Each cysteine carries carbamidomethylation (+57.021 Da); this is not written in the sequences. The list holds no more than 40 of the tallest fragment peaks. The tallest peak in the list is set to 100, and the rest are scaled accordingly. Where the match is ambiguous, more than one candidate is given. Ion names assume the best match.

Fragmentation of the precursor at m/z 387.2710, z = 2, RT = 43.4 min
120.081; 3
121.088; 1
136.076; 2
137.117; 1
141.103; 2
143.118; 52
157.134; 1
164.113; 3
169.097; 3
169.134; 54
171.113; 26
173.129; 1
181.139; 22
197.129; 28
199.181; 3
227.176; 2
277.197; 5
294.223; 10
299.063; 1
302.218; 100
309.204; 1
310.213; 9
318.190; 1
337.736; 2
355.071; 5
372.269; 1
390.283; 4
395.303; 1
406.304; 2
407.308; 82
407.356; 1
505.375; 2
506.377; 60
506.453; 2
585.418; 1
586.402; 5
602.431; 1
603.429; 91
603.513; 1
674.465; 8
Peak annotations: 181.14 [y1], 294.22 [y2], 407.31 [y3], 506.38 [y4], 603.43 [y5], 302.22 [y5²⁺], 674.47 [y6], 337.74 [y6²⁺], 171.11 [b2], 164.11 [y1-NH3], 277.20 [y2-NH3], 390.28 [y3-NH3], 586.40 [y5-NH3], 143.12 [a2], 141.10 [AP-CO internal], 169.10 [AP internal], 169.13 [PV-CO internal], 197.13 [PV internal], 199.18 [LI-CO internal], 227.18 [LI internal], 310.21 [PVL internal]
Proposed sequence: VAPVLIR(+6.02)
Est. probability: 99%
PTMs: a heavy SILAC label on R7; Precursor mass error: +1.0 ppm; Share of listed intensity explained: 95%; Bond coverage: 6 of 6; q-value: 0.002; Precursor neutral mass: 772.527 Da

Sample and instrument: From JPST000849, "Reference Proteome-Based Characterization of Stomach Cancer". Derived from Homo sapiens. Sample details: strain: MKN-45; material: cells; health: stomach cancer; fraction: fraction 7. Proteins were subjected to digestion with trypsin. Precursors were fragmented using HCD; instrument: Q Exactive.